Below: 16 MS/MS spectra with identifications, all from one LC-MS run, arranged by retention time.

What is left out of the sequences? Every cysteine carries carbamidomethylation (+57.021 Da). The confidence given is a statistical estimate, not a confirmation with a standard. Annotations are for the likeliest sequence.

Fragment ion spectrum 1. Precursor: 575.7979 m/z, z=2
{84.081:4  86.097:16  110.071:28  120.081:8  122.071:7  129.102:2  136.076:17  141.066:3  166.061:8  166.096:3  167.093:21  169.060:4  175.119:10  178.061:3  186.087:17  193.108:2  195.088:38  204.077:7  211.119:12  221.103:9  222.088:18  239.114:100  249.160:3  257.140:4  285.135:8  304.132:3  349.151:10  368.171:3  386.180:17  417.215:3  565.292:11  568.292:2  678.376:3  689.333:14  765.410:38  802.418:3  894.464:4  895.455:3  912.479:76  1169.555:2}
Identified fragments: 86.10 immonium L/I | 110.07 immonium H | 120.08 immonium F | 175.12 y1 | 211.12 a2 | 221.10 b2-H2O | 239.11 b2 | 257.14 internal HF-CO | 285.14 internal HF | 368.17 b3-H2O | 386.18 b3 | 565.29 y5 | 568.29 b5-H2O | 678.38 y6 | 765.41 y7 | 894.46 y8-H2O | 895.46 y8-NH3 | 912.48 y8
Putative IDs:
1. THFSLSTTTR, 99%
Modifications: none | Theoretical neutral mass: 1149.5778 Da | Precursor mass error: +3.0 ppm | Bonds covered: 5 of 9 | Order taken from the database: T1-H2, S6-T9

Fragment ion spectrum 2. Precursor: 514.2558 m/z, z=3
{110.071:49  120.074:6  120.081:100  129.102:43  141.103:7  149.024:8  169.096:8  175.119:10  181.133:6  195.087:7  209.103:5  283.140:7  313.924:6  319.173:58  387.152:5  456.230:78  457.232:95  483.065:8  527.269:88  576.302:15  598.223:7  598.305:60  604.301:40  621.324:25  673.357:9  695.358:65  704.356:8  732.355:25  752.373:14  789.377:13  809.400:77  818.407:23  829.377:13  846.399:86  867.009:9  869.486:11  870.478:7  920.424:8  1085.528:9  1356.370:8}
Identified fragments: 110.07 immonium H | 120.08 immonium F | 141.10 internal PA-CO | 169.10 internal PA | 175.12 y1 | 195.09 internal HG | 209.10 internal AH | 283.14 internal GGPA | 319.17 y3 | 456.23 y4 | 457.23 b3 | 527.27 y5 | 576.30 a4 | 598.31 y6 | 604.30 b4 | 695.36 y7 | 732.36 b5 | 752.37 y8 | 789.38 b6 | 809.40 y9 | 818.41 a7 | 829.38 b7-NH3 | 846.40 b7 | 920.42 y10-NH3 | 1085.53 b10
Putative IDs:
1. RWNFQGGPAAHGSR, 99%
Modifications: none | Theoretical neutral mass: 1539.7443 Da | Precursor mass error: +0.8 ppm | Bonds covered: 10 of 13 | Order taken from the database: R1-N3, G12-S13

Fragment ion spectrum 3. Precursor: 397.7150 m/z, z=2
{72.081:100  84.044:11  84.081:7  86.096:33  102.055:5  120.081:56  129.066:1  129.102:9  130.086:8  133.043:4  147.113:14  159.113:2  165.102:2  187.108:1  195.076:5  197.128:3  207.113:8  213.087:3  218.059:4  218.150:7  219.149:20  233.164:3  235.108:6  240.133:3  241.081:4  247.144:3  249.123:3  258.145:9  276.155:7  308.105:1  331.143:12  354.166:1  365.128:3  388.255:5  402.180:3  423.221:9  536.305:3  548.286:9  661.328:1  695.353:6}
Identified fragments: 72.08 immonium V | 84.08 immonium K-NH3 | 86.10 immonium L/I | 120.08 immonium F | 129.10 y1-H2O | 130.09 y1-NH3 | 133.04 immonium C(cam) | 147.11 y1 | 218.06 internal CG | 218.15 y2 | 219.15 a2 | 247.14 b2 | 308.11 internal FC | 331.14 internal CGL | 365.13 internal FCG | 388.26 y4 | 402.18 internal CGLA | 548.29 y5 | 695.35 y6
Putative IDs:
1. VFCGLAK, 99%
Modifications: only the fixed ones | Theoretical neutral mass: 793.4156 Da | Precursor mass error: -0.2 ppm | Bonds covered: 5 of 6 | Order taken from the database: G4-L5

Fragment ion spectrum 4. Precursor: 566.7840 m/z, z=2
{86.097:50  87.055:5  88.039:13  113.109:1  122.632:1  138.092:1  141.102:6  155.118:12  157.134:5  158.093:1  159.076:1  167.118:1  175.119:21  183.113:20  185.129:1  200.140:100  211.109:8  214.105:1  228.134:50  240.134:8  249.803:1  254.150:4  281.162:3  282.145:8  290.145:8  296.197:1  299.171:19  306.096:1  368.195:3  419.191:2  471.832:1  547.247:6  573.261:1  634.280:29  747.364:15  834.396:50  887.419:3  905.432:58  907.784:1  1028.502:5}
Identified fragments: 86.10 immonium L/I | 87.06 a1 | 88.04 immonium D | 157.13 internal LA-CO | 158.09 y1-NH3 | 159.08 internal AS | 175.12 y1 | 185.13 internal LA | 200.14 a2 | 211.11 b2-NH3 | 228.13 b2 | 281.16 b3-H2O | 282.15 b3-NH3 | 290.15 y2 | 299.17 b3 | 368.20 b4-H2O | 419.19 y3 | 547.25 y4 | 634.28 y5 | 747.36 y6 | 834.40 y7 | 887.42 y8-H2O | 905.43 y8
Putative IDs:
1. NLASLSQEDR, 99%
Modifications: none | Theoretical neutral mass: 1131.5520 Da | Precursor mass error: +1.3 ppm | Bonds covered: 8 of 9 | Order taken from the database: N1-L2

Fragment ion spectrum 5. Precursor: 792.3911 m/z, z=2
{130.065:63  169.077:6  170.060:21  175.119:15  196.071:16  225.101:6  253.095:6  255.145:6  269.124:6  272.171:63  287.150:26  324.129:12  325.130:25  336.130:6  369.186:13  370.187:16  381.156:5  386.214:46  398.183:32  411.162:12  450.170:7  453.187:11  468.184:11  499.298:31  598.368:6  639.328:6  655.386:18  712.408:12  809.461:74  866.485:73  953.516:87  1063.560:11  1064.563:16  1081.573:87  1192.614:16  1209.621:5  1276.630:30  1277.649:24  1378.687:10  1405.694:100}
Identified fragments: 175.12 y1 | 255.15 y2-NH3 | 269.12 internal GPGG | 272.17 y2 | 369.19 y3-NH3 | 386.21 y3 | 398.18 b3-CH4SO | 499.30 y4 | 598.37 y5 | 655.39 y6 | 712.41 y7 | 809.46 y8 | 866.49 y9
Putative IDs:
1. M(ox)WQQQGPGGVINPR, 98%
Modifications: oxidation on M1 | Theoretical neutral mass: 1582.7674 Da | Precursor mass error: +0.1 ppm | Bonds covered: 9 of 13 | Order taken from the database: M1-Q5

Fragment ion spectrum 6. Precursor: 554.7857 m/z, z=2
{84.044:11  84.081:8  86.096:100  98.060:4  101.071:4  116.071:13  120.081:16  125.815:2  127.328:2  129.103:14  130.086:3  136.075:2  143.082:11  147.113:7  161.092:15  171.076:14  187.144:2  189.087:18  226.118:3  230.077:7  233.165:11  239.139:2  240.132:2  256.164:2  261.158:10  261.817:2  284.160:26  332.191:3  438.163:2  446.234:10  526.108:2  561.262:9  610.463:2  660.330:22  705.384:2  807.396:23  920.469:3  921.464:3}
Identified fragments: 84.08 immonium K-NH3 | 86.10 immonium L/I | 120.08 immonium F | 129.10 y1-H2O | 130.09 y1-NH3 | 147.11 y1 | 161.09 a2 | 171.08 b2-H2O | 189.09 b2 | 230.08 internal DN | 261.16 y2 | 284.16 b3-H2O | 332.19 y3 | 446.23 y4 | 561.26 y5 | 660.33 y6 | 807.40 y7 | 920.47 y8 | 921.46 y8 13C
Putative IDs:
1. STLFVDNANK, 99%
Modifications: none | Theoretical neutral mass: 1107.5560 Da | Precursor mass error: +0.7 ppm | Bonds covered: 8 of 9 | Order taken from the database: S1-T2

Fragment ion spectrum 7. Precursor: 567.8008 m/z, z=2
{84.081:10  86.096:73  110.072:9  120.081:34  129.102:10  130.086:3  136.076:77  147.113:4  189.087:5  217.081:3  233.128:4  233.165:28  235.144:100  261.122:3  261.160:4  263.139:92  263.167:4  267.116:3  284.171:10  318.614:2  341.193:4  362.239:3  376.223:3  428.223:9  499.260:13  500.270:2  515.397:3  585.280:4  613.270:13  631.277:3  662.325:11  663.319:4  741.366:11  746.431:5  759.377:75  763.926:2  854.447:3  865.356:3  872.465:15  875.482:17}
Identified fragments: 84.08 immonium K-NH3 | 86.10 immonium L/I | 110.07 immonium H | 129.10 y1-H2O | 130.09 y1-NH3 | 136.08 immonium Y | 147.11 y1 | 233.13 internal PY-CO | 235.14 a2 | 261.12 internal PY | 263.14 b2 | 284.17 y2 | 341.19 y3 | 376.22 b3 | 428.22 y4 | 499.26 y5 | 613.27 internal PYASGH | 662.33 y6 | 741.37 y7-H2O | 759.38 y7 | 854.45 y8-H2O | 872.47 y8
Putative IDs:
1. VYLPYASGHK, 99%
Modifications: none | Theoretical neutral mass: 1133.5869 Da | Precursor mass error: +0.1 ppm | Bonds covered: 8 of 9 | Order taken from the database: V1-Y2

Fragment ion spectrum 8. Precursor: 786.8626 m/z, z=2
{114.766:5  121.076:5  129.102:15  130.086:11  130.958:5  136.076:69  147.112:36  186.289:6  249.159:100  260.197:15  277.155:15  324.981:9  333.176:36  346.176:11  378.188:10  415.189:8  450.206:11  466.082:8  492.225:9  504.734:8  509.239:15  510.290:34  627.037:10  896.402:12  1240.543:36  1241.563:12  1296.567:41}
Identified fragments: 129.10 y1-H2O | 130.09 y1-NH3 | 136.08 immonium Y | 147.11 y1 | 249.16 a2 | 277.16 b2 | 333.18 y3 | 896.40 y7 | 1240.54 b10 | 1296.57 y11
Putative IDs:
1. IYGDVEERYDGEK, 90%
Modifications: none | Theoretical neutral mass: 1571.7104 Da | Precursor mass error: +0.2 ppm | Bonds covered: 4 of 12 | Order taken from the database: I1-Y2, G3-E6, E7-D10, G11-E12

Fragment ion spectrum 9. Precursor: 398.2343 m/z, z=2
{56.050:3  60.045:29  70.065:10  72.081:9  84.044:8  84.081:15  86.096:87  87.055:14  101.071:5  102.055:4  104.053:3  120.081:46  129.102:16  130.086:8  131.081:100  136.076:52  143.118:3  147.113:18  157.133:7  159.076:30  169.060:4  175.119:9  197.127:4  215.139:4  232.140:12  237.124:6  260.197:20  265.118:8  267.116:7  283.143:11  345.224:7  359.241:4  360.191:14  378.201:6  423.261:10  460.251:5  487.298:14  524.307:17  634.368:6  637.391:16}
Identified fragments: 60.05 a1 | 84.08 immonium K-NH3 | 86.10 immonium L/I | 129.10 y1-H2O | 130.09 y1-NH3 | 131.08 a2 | 136.08 immonium Y | 147.11 y1 | 159.08 b2 | 197.13 internal LT-H2O | 215.14 internal LT | 237.12 internal TY-CO | 260.20 y2 | 265.12 internal TY | 360.19 internal LTY-H2O | 378.20 internal LTY | 423.26 y3 | 524.31 y4 | 637.39 y5
Putative IDs:
1. SALTYLK, 99%
Modifications: none | Theoretical neutral mass: 794.4538 Da | Precursor mass error: +0.3 ppm | Bonds covered: 5 of 6 | Order taken from the database: S1-A2

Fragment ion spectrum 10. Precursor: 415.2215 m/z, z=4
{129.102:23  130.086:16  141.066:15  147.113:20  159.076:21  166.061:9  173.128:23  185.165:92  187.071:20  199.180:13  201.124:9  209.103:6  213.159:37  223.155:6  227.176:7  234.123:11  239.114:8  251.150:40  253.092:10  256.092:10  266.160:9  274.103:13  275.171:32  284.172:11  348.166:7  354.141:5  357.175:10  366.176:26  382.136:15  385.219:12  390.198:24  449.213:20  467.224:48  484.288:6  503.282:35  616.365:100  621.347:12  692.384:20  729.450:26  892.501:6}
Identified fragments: 129.10 y1-H2O | 130.09 y1-NH3 | 147.11 y1 | 223.16 a2 | 251.15 b2 | 256.09 internal GES-H2O | 266.16 y2-H2O | 274.10 internal GES | 284.17 y2 | 348.17 b3-H2O | 354.14 internal HDT | 366.18 b3 | 385.22 y3 | 449.21 b4-H2O | 467.22 b4 | 484.29 y4 | 621.35 y5 | 692.38 y6 | 892.50 y8
Putative IDs:
1. LHDTIGESLAHVTHK, 99%
Modifications: none | Theoretical neutral mass: 1656.8584 Da | Precursor mass error: -0.9 ppm | Bonds covered: 10 of 14 | Order taken from the database: L1-H2, I5-E7, S8-L9

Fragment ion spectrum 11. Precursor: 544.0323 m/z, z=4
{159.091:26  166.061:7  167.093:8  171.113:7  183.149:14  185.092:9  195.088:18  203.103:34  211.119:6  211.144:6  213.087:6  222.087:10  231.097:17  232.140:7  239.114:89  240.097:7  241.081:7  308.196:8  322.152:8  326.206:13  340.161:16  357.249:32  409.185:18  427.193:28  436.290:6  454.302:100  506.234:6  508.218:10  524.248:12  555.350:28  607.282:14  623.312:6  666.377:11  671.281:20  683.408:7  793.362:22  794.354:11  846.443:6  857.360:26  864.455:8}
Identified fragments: 183.15 internal PI-CO | 185.09 internal SP | 211.12 a2 | 211.14 internal PI | 239.11 b2 | 308.20 internal PPI | 322.15 b3-H2O | 340.16 b3 | 357.25 y3 | 409.19 b4-H2O | 427.19 b4 | 436.29 y4-H2O | 454.30 y4 | 506.23 b5-H2O | 524.25 b5 | 555.35 y5 | 623.31 b6 | 666.38 y6-NH3 | 683.41 y6 | 846.44 b8-H2O | 864.46 b8
Putative IDs:
1. THTSPVQIHTMQEQTPPIK, 99%
Modifications: none | Theoretical neutral mass: 2172.0997 Da | Precursor mass error: +0.2 ppm | Bonds covered: 10 of 18 | Order taken from the database: T1-H2, Q7-I8, H9-E13, P17-K19

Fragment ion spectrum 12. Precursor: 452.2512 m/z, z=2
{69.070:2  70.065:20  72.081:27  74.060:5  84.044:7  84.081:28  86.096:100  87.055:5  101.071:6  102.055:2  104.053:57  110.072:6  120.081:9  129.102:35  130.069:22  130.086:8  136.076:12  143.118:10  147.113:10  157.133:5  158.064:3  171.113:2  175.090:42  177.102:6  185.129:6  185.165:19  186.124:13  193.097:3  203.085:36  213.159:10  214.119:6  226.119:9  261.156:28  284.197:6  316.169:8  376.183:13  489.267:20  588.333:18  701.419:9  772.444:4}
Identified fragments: 72.08 immonium V | 84.08 immonium K-NH3 | 86.10 immonium L/I | 87.06 immonium N | 104.05 immonium M | 129.10 y1-H2O | 130.09 y1-NH3 | 147.11 y1 | 157.13 internal AI-CO | 175.09 a2 | 185.13 internal AI | 185.17 internal IV-CO | 203.09 b2 | 213.16 internal IV | 261.16 y2 | 284.20 internal AIV | 316.17 b3 | 376.18 y3 | 489.27 y4 | 588.33 y5 | 701.42 y6
Putative IDs:
1. MAIVLDNK, 99%
Modifications: none | Theoretical neutral mass: 902.4895 Da | Precursor mass error: -1.9 ppm | Bonds covered: 6 of 7 | Order taken from the database: M1-A2

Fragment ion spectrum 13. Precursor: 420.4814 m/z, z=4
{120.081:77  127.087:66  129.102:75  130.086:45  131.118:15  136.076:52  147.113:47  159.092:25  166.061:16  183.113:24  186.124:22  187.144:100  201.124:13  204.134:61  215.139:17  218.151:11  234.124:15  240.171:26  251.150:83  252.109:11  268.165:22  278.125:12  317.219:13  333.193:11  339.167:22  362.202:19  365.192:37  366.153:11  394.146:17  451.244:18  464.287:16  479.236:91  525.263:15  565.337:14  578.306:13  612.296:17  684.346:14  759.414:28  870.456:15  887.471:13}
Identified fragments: 120.08 immonium F | 129.10 y1-H2O | 130.09 y1-NH3 | 147.11 y1 | 183.11 internal VT-H2O | 186.12 y2-H2O | 187.14 internal TL-CO | 201.12 internal VT | 204.13 y2 | 215.14 internal TL | 251.15 b2 | 252.11 internal HN | 317.22 y3 | 365.19 b3 | 366.15 internal HNN | 451.24 a4 | 464.29 y4 | 479.24 b4 | 565.34 y5 | 578.31 b5 | 759.41 y7 | 870.46 y8-NH3 | 887.47 y8
Putative IDs:
1. LHNNVTLQGHTFIGK, 99%
Modifications: none | Theoretical neutral mass: 1677.8951 Da | Precursor mass error: +0.8 ppm | Bonds covered: 11 of 14 | Order taken from the database: L1-H2, T6-L7, G9-H10

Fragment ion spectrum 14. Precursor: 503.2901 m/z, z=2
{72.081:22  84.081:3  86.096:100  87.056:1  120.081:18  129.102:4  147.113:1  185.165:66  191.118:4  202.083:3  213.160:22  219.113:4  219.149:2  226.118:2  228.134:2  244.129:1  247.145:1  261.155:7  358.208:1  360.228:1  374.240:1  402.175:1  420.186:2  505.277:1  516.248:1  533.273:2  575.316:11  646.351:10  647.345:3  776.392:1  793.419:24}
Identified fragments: 72.08 immonium V | 84.08 immonium K-NH3 | 86.10 immonium L/I | 87.06 immonium N | 120.08 immonium F | 129.10 y1-H2O | 147.11 y1 | 185.17 a2 | 191.12 internal FA-CO | 202.08 internal SN | 213.16 b2 | 219.11 internal FA | 219.15 internal VF-CO | 228.13 internal NL | 244.13 y2-NH3 | 247.15 internal VF | 261.16 y2 | 360.23 b3 | 374.24 y3 | 420.19 internal FASN | 575.32 y5 | 646.35 y6 | 776.39 y7-NH3 | 793.42 y7
Putative IDs:
1. IVFASNLNK, 99%
Modifications: none | Theoretical neutral mass: 1004.5655 Da | Precursor mass error: +0.2 ppm | Bonds covered: 6 of 8 | Order taken from the database: I1-V2, S5-N6

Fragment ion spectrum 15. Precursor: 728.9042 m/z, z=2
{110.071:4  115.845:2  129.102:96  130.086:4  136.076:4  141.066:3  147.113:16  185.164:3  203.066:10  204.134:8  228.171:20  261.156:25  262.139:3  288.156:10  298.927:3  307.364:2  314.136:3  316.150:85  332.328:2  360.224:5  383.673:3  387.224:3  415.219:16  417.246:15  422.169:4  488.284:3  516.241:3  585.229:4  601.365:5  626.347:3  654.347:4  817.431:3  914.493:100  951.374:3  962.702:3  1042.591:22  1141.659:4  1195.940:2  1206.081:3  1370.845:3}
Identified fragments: 129.10 y1-H2O | 130.09 y1-NH3 | 147.11 y1 | 203.07 b2 | 204.13 y2 | 228.17 internal VK | 261.16 y3 | 288.16 a3 | 314.14 internal PSE | 316.15 b3 | 360.22 y4 | 387.22 a4 | 415.22 b4 | 417.25 y5 | 488.28 y6 | 601.37 y7 | 914.49 y10 | 1042.59 y11 | 1141.66 y12
Putative IDs:
1. SDIVKPSELAGVGGK, 99%
Modifications: none | Theoretical neutral mass: 1455.7933 Da | Precursor mass error: +0.4 ppm | Bonds covered: 11 of 14 | Order taken from the database: S1-D2, P6-E8

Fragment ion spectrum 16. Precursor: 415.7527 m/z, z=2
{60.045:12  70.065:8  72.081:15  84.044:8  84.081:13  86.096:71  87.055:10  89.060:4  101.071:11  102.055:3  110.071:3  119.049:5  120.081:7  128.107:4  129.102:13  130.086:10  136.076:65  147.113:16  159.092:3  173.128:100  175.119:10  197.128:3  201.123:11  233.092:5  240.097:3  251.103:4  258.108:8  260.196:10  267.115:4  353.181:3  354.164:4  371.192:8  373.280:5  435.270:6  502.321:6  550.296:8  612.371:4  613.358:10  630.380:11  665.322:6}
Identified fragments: 60.05 a1 | 84.04 immonium E-H2O | 84.08 immonium K-NH3 | 86.10 immonium L/I | 101.07 immonium Q | 102.06 immonium E | 129.10 y1-H2O | 130.09 y1-NH3 | 147.11 y1 | 173.13 a2 | 201.12 b2 | 240.10 internal QE-H2O | 258.11 internal QE | 260.20 y2 | 353.18 internal LQE-H2O | 371.19 internal LQE | 373.28 y3 | 502.32 y4 | 612.37 y5-H2O | 613.36 y5-NH3 | 630.38 y5
Putative IDs:
1. SLQEILK, 99%
Modifications: none | Theoretical neutral mass: 829.4909 Da | Precursor mass error: -0.1 ppm | Bonds covered: 5 of 6 | Order taken from the database: S1-L2

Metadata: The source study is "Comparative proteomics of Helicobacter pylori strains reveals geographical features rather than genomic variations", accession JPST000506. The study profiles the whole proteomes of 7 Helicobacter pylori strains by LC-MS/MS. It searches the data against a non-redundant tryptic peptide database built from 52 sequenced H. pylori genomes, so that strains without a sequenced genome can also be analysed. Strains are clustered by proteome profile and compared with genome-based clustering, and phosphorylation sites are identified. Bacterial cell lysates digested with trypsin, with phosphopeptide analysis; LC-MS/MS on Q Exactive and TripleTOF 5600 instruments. Recorded for this sample: organism: Helicobacter pylori. The sample was digested using trypsin.